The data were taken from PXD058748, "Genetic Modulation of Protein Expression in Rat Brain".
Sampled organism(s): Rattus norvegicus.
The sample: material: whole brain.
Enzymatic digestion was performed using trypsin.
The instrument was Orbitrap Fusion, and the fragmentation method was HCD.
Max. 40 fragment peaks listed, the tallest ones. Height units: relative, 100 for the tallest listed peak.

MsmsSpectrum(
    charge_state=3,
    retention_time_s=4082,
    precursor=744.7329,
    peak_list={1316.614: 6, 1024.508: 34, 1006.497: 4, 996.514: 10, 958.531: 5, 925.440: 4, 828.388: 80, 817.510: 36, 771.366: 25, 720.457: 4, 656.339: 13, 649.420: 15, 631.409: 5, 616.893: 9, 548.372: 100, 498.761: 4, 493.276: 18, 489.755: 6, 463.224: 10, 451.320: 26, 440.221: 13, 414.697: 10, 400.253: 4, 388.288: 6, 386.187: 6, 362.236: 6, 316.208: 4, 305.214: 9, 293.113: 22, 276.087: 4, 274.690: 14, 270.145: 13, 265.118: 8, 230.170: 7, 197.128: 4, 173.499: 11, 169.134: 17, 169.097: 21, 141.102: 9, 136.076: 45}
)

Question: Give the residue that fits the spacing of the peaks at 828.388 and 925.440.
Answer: Delta = 97.052; match: proline (P) (residue mass 97.053).

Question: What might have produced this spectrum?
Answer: [+304.2071]-GMYDGPVYEVPATPK[+304.2071] (prob. 0.99)

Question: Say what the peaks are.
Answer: 136.076 is Imm-Y, 141.102 is int PA-CO, 169.097 is int PA, 169.134 is int PV-CO, 197.128 is int PV, 265.118 is int YE-CO, 270.145 is int PAT, 274.690 is y2++, 293.113 is int YE, 305.214 is tag ion, 316.208 is y3-H2O++, 362.236 is b1, 400.253 is y5-H2O++, 451.320 is y1, 493.276 is b2, 548.372 is y2, 631.409 is y3-H2O, 649.420 is y3, 656.339 is b3, 720.457 is y4, 771.366 is b4, 817.510 is y5, 828.388 is b5, 925.440 is b6, 996.514 is a7, 1006.497 is b7-H2O, 1024.508 is b7, 1316.614 is b9